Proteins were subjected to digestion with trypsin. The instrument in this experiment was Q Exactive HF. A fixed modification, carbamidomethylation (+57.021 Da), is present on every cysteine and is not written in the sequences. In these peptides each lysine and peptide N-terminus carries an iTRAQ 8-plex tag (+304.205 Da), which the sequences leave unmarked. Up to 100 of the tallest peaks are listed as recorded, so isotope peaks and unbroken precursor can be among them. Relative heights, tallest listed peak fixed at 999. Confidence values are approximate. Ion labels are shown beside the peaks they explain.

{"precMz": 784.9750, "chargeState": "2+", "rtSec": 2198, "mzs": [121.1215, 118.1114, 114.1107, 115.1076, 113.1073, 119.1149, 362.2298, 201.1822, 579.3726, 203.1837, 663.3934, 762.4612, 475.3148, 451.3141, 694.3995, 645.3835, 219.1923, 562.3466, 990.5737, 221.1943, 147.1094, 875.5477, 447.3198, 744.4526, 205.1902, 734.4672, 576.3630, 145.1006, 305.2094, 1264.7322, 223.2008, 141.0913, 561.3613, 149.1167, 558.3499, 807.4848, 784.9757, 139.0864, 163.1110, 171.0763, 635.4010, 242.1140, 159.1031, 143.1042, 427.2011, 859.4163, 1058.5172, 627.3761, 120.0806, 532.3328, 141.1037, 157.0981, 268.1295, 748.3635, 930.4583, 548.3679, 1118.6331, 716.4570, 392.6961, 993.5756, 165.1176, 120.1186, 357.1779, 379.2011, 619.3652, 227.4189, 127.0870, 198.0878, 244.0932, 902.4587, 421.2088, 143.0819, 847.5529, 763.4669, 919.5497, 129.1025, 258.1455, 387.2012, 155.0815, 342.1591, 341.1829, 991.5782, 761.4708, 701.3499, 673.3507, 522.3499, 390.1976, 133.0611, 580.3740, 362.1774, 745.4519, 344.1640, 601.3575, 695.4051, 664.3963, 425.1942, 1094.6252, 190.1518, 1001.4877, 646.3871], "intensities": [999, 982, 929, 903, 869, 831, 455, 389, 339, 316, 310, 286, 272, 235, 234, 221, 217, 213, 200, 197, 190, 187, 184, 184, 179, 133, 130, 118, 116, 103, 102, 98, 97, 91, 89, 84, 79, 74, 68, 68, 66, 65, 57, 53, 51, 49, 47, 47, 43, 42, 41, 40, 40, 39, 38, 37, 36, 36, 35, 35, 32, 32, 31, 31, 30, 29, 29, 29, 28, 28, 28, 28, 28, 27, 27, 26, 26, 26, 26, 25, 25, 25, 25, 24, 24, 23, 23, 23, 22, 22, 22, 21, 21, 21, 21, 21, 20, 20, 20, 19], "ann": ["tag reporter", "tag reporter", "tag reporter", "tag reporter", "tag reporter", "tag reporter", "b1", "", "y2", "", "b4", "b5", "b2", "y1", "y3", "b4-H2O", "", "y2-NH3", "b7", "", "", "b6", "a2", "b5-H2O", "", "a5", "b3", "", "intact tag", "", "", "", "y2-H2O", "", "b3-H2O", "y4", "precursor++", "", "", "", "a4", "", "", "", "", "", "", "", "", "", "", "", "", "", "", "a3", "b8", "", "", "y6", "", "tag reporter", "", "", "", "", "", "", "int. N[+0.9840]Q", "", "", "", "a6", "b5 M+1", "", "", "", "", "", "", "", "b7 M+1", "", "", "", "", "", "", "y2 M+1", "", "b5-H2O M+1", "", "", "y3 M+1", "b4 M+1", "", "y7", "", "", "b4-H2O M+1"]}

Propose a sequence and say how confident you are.
GLTSVIN[+0.9840]QK, firm, 99%